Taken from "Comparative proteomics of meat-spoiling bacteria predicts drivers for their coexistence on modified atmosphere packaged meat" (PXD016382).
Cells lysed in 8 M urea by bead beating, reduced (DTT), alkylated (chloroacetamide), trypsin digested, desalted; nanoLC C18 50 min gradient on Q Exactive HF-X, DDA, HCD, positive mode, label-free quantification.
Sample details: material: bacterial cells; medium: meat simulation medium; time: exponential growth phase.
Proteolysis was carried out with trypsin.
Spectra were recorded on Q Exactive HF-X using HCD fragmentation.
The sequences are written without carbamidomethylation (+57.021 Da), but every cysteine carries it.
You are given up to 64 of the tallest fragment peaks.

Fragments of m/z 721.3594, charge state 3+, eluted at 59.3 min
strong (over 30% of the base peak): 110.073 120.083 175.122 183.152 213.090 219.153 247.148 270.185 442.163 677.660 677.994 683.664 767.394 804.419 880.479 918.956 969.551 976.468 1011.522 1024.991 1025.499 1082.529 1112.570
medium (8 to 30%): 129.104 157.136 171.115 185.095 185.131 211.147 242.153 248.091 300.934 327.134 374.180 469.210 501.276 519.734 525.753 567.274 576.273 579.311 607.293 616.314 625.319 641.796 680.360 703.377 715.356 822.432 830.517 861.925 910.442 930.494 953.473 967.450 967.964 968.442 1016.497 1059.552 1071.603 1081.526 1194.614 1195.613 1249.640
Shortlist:
#1 LPDNDSGTLHTMLSTFAWR (prob. 99%)
Molecular formula: C95H144N26O30S; Calculated mass: 2161.0262 Da; Mass error: +13.9 ppm; Matched intensity: 58%; Bond coverage: 13 of 18; From protein: Prephenate dehydratase (pheA, A0A1D2L6V8); Stretches of unproven order: S6-L9, F16-W18
Fragment annotation:
mz,ion
683.664,y18³⁺
110.073,imm H
767.394,y6
1112.570,y9
880.479,y7
1011.522,y8
976.468,y17²⁺
1025.499,y18²⁺+i
120.083,imm F
213.090,internal PD
183.152,a2
1024.991,y18²⁺
918.956,y16²⁺
175.122,y1
804.419,y14²⁺
442.163,internal PDND
576.273,b11²⁺
680.360,y5
967.450,y17-H2O²⁺
525.753,b10²⁺
625.319,y10²⁺
211.147,b2
567.274,b11-H2O²⁺
579.311,y4
185.095,internal PD-CO
1249.640,y10
715.356,prec-H2O³⁺
327.134,internal PDN
910.442,y16-NH3²⁺
861.925,y15²⁺
616.314,y10-H2O²⁺
641.796,b12²⁺